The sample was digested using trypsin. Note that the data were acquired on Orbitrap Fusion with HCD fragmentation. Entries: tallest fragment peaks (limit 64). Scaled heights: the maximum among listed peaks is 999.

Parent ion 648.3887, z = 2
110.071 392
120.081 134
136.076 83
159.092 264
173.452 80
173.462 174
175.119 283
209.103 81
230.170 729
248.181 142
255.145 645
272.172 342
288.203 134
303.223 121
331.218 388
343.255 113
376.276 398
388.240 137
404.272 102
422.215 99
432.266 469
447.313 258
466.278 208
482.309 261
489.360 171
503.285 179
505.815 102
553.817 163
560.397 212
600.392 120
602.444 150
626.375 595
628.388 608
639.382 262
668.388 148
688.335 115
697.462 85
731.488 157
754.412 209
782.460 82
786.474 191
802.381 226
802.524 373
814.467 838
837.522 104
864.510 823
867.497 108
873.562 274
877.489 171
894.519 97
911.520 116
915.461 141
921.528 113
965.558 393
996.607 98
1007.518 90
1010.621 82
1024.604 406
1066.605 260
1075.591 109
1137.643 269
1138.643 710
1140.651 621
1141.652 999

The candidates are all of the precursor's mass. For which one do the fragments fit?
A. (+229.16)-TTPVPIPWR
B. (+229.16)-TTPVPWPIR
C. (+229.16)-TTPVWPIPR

Candidate C, (+229.16)-TTPVWPIPR.

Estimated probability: 0.99
Assignments: b5 = 814.467; y7 = 864.510; whole tag = 230.170; y2-NH3 = 255.145; b4 = 628.388; b2 = 432.266; b7 = 1024.604; y8 = 965.558; b1 = 331.218; y2 = 272.172; y1 = 175.119; W immonium = 159.092; parent-H2O(2+) = 639.382; y4 = 482.309; a5 = 786.474; y5 = 668.388; a1 = 303.223; a4 = 600.392; b6 = 911.520; a2 = 404.272; a7 = 996.607